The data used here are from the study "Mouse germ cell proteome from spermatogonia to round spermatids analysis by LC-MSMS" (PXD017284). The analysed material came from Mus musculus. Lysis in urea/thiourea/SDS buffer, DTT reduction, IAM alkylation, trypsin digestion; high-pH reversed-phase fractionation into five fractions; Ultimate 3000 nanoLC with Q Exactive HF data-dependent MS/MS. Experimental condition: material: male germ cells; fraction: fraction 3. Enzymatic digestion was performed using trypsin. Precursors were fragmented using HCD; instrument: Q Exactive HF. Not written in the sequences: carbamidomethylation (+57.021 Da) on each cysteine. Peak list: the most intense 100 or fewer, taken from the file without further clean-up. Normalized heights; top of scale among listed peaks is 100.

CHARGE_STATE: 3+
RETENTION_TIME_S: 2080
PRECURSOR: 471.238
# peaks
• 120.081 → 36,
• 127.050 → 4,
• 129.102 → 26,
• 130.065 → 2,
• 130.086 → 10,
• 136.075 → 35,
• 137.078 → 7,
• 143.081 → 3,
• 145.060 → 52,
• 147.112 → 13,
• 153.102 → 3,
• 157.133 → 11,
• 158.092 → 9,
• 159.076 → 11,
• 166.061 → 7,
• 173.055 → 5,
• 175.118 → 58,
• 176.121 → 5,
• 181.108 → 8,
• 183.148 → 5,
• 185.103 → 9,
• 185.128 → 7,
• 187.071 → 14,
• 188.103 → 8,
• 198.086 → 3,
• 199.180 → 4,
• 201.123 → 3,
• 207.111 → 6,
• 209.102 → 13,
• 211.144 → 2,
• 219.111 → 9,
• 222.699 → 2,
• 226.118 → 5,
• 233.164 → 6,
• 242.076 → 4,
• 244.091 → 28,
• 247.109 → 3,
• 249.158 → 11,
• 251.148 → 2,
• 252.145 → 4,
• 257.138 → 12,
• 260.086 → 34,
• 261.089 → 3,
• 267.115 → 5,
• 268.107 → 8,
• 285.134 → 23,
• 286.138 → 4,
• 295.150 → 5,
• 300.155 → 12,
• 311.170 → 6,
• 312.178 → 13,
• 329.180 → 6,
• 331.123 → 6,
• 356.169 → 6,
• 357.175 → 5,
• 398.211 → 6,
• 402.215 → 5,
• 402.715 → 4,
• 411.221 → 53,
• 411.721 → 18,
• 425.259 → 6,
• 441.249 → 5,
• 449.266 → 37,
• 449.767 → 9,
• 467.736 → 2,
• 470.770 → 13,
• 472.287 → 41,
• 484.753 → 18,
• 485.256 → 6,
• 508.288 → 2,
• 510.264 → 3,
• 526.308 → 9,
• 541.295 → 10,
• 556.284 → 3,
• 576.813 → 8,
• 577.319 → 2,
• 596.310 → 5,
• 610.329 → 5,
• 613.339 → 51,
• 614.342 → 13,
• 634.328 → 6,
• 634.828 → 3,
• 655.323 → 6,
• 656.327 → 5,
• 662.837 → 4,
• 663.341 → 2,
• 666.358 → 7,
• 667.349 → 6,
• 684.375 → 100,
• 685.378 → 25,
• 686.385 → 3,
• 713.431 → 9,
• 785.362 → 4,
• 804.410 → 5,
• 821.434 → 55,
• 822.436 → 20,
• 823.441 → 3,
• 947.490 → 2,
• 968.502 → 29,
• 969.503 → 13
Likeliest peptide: SGN(+0.98)ALFHASTLHR
Certainty: 99%
Next best: -
Chemical formula: C61H94N20O19 | Monoisotopic mass: 1410.7004 Da | Backbone bonds with an ion: 12 of 12 | Organism: Mus musculus
Matched peaks: 120.081 imm(F), 127.050 b2-H2O, 145.060 b2, 157.133 int(AL-CO), 158.092 y1-NH3, 159.076 int(AS), 173.055 int(GN(+0.98)), 175.118 y1, 176.121 y1 13C, 181.108 int(HA-CO), 185.128 int(AL), 187.071 int(N(+0.98)A), 209.102 int(HA), 242.076 b3-H2O, 244.091 int(GN(+0.98)A), 251.148 int(LH), 257.138 int(FH-CO), 260.086 b3, 261.089 b3 13C, 285.134 int(FH), 286.138 int(FH) 13C, 295.150 y2-NH3, 300.155 int(N(+0.98)AL), 312.178 y2, 331.123 b4, 356.169 int(FHA), 357.175 int(GN(+0.98)AL), 402.215 y7-H2O++, 402.715 y7-H2O++ 13C, 411.221 y7++, 411.721 y7++ 13C, 425.259 y3, 484.753 y8++, 485.256 y8++ 13C, 526.308 y4, 541.295 y9++, 576.813 y10++, 577.319 y10++ 13C, 596.310 y5-NH3, 613.339 y5, 614.342 y5 13C, 634.328 y11++, 634.828 y11++ 13C, 662.837 y12++, 663.341 y12++ 13C, 666.358 y6-H2O, 667.349 y6-NH3, 684.375 y6, 685.378 y6 13C, 686.385 y6 13C2, 804.410 y7-NH3, 821.434 y7, 822.436 y7 13C, 823.441 y7 13C2, 968.502 y8, 969.503 y8 13C